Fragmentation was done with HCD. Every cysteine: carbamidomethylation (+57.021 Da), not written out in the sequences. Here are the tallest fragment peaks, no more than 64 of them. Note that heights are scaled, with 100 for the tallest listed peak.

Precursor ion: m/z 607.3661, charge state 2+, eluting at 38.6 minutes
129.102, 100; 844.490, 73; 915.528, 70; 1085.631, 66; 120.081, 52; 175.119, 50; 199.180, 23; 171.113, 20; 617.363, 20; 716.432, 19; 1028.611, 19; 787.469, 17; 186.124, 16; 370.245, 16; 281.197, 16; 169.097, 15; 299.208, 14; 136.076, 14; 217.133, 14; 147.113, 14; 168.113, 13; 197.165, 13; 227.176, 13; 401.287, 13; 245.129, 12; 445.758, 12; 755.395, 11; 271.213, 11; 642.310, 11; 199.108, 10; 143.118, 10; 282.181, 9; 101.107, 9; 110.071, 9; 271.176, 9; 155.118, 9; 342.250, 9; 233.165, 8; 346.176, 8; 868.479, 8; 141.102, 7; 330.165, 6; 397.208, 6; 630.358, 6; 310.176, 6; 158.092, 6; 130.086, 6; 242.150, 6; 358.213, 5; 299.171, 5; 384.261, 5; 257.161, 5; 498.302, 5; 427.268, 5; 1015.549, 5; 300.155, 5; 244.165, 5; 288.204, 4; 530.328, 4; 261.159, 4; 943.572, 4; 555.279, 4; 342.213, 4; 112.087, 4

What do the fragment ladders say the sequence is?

The precursor has m/z 607.3661 and charge 2+, which gives a neutral mass of 1212.718 Da.

y ions read from the C-terminal end; the starting point is water plus a proton (19.018):
y1 175.119: +156.101 = R
y2 288.204: +113.085 = L/I
y3 401.287: +113.083 = L/I
y4 530.328: +129.041 = E
y5 617.363: +87.035 = S
y6 716.432: +99.069 = V
y7 787.469: +71.037 = A
y8 844.490: +57.021 = G
y9 915.528: +71.038 = A
y10 1028.611: +113.083 = L/I
y11 1085.631: +57.020 = G
From the final y ion to the full peptide (MH+): 128.09 = K

b series from the N-terminal end, starting value H+ (1.007):
b2 186.124: +185.117 = a gap that fits G + K (order open)
b3 299.208: +113.084 = L/I
b4 370.245: +71.037 = A
b5 427.268: +57.023 = G
b6 498.302: +71.034 = A

With a calculated mass of 1212.719 Da, KGLAGAVSELLR is the matched peptide. The ladders do not distinguish L from I.

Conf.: very strong
Marked peaks: 101.11 [a1], 112.09 [R-NH3 immonium], 143.12 [internal GL-CO], 158.09 [y1-NH3], 168.11 [b2-H2O], 169.10 [b2-NH3], 171.11 [internal GL], 175.12 [y1], 186.12 [b2], 199.18 [internal LL-CO], 227.18 [internal LL], 242.15 [internal GLA], 271.18 [y2-NH3], 271.21 [a3], 281.20 [b3-H2O], 282.18 [b3-NH3], 288.20 [y2], 299.17 [internal GLAG], 299.21 [b3], 330.17 [internal SEL], 342.25 [a4], 370.25 [b4], 384.26 [y3-NH3], 401.29 [y3], 427.27 [b5], 498.30 [b6], 530.33 [y4], 617.36 [y5], 716.43 [y6], 787.47 [y7], 844.49 [y8], 915.53 [y9], 1028.61 [y10], 1085.63 [y11]